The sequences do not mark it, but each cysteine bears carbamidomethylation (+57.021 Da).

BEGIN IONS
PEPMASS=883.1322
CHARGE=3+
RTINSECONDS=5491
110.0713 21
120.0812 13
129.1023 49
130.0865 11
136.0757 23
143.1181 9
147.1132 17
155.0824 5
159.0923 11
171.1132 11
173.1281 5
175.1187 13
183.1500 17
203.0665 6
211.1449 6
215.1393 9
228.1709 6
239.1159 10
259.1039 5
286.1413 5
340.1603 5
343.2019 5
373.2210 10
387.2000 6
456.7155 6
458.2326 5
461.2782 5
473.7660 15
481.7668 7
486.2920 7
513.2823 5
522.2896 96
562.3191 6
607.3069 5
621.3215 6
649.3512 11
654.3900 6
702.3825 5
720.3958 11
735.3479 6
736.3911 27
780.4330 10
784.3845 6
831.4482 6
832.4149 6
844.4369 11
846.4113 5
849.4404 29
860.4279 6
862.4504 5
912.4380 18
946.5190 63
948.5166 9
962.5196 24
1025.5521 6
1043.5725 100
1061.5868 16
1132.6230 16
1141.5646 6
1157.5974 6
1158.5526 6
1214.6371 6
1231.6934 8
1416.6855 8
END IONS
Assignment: VKDYTIEIVAVDSGNPPLSSTNSLK
Certainty: 0.99
Mods: none
Intensity explained: 73%
Cleavages seen: 17 of 24
Protein: Protocadherin-1 (PCDH1, Q08174)
Organism: Homo sapiens
Measured neutral mass: 2646.375 Da
Residues the ladder does not order: V1-K2, Y4-T5, D12-S13, G14-N15, P17-L18, N22-L24
Fragment annotation: y1 = 147.1132, y4 = 461.2782, y5 = 562.3191, y6 = 649.3512, y7 = 736.3911, y9 = 946.5190, y9(2+) = 473.7660, y10 = 1043.5725, y10(2+) = 522.2896, y12 = 1214.6371, y14 = 1416.6855, b2 = 228.1709, b3 = 343.2019, b5 = 607.3069, b6 = 720.3958, b7 = 849.4404, b8 = 962.5196, b8(2+) = 481.7668, b9 = 1061.5868, b10 = 1132.6230, b11 = 1231.6934, y1-H2O = 129.1023, y1-NH3 = 130.0865, y8-H2O = 831.4482, y10-H2O = 1025.5521, y10-H2O(2+) = 513.2823, b2-NH3 = 211.1449, b6-H2O = 702.3825, b7-NH3 = 832.4149, int. VA-CO = 143.1181, int. VA = 171.1132, int. DS = 203.0665, int. TI = 215.1393, int. SGN = 259.1039, int. AVD = 286.1413, immonium Y = 136.0757

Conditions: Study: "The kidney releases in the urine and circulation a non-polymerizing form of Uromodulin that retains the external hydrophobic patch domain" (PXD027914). The sample derives from Homo sapiens. Conditions of this sample: material: urine; method: Orbitrap Exploris 480, FAIMS 3 compensation voltages, 180 min gradient. Protein cleavage by trypsin. Ion dissociation was performed by HCD.